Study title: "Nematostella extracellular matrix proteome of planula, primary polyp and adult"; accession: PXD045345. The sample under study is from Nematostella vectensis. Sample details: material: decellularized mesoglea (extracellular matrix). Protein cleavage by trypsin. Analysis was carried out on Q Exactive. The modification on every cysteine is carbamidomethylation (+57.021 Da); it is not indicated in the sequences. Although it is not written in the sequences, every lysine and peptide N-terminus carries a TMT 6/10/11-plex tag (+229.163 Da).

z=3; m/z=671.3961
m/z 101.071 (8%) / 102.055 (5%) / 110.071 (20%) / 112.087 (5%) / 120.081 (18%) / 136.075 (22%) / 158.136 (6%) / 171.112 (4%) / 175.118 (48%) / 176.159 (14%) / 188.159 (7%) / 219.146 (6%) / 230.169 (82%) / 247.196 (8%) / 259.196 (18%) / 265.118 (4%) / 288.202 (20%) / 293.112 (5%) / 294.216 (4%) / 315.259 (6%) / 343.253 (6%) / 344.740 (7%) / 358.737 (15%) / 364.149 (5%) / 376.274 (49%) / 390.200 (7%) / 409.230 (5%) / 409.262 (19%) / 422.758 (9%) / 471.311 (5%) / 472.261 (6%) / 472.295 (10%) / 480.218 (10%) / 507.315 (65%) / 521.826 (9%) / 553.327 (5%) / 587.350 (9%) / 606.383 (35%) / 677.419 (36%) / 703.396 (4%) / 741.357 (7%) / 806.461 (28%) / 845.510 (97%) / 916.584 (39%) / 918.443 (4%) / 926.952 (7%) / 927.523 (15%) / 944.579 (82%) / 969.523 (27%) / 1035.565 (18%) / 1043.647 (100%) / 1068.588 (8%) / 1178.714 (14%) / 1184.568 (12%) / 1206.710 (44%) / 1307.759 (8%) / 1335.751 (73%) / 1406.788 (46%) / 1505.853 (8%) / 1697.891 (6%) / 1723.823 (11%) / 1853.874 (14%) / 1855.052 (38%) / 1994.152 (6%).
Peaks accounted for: 376.27 [y1 +K]; 507.32 [y2 +M]; 606.38 [y3 +V]; 677.42 [y4 +A]; 806.46 [y5 +E]; 969.52 [y6 +Y]; 1068.59 [y7 +V]; 294.22 [b1^2 +K]; 358.74 [b2^2 +E]; 845.51 [b3 +E]; 944.58 [b4 +V]; 1043.65 [b5 +V]; 1206.71 [b6 +Y]; 1335.75 [b7 +E]; 1406.79 [b8 +A]; 1505.85 [b9 +V]; 916.58 [a4]; 1178.71 [a6]; 1307.76 [a7]; 171.11 [internal-AV]; 265.12 [internal-YE-28]; 293.11 [internal-YE]; 364.15 [internal-YEA]; 102.06 [imm(E)]; 136.08 [imm(Y)]; 230.17 [tag ion]
What it could be:
1. KEEVVYEAVMK - 99%
PTMs: only the fixed ones
Molecular formula: C83[13C]12H157N16[15N]3O25S
Explained intensity: 68%
Bond coverage: 10 of 10
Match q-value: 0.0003